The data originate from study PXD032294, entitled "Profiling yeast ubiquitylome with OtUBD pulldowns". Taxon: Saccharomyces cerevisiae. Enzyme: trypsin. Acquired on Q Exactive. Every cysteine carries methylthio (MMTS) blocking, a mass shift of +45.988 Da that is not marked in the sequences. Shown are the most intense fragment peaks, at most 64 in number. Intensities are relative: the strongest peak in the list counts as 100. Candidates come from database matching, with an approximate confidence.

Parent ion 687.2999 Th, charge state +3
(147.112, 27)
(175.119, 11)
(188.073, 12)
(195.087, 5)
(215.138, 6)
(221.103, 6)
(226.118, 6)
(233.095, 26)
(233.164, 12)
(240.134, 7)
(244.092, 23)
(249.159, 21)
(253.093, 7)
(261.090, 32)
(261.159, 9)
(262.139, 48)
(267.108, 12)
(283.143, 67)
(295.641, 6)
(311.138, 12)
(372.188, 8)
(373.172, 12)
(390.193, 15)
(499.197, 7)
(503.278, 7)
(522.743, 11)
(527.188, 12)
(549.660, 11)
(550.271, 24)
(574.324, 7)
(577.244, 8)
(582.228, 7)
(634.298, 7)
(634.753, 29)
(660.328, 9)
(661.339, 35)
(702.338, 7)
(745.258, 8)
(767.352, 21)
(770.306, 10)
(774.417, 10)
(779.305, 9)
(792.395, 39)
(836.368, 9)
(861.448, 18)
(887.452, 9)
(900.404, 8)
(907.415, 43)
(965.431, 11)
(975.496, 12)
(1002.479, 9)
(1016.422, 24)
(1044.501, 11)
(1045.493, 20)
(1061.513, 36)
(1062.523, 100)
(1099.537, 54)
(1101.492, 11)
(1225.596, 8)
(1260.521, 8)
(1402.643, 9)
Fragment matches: {"147.112": "y1+ +K", "262.139": "y2+ +D", "390.193": "y3+ +Q", "503.278": "y4+ +L", "574.324": "y5+ +A", "661.339": "y6+ +S", "792.395": "y7+ +M", "907.415": "y8+ +D", "522.743": "y9++ +H", "1101.492": "y10+ +G", "1402.643": "y13+ +STL", "767.352": "y14++ +M", "900.404": "y16++ +EH", "261.090": "b2+ +ME", "527.188": "b4+ +EH", "745.258": "b6+ +MS", "1016.422": "b9+ +TLG", "577.244": "b10++ +H", "634.753": "b11++ +D", "779.305": "b14++ +MSA", "372.188": "y3-H2O+", "373.172": "y3-NH3+", "770.306": "b14-H2O++", "233.095": "a2+", "499.197": "a4+", "195.087": "int GH", "215.138": "int TL", "244.092": "int QD", "253.093": "int HD", "267.108": "int EH"}
Rank 1: MEEHMSTLGHDMSALQDK, probability 99%
Chemical formula: C83H134N24O31S3; Matched intensity: 48%; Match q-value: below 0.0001; Source protein: Nucleolar GTP-binding protein 1 (NOG1, Q02892); Protein positions: 531-548; Residues whose order the peaks leave open: M1-E2, E3-H4, T7-L8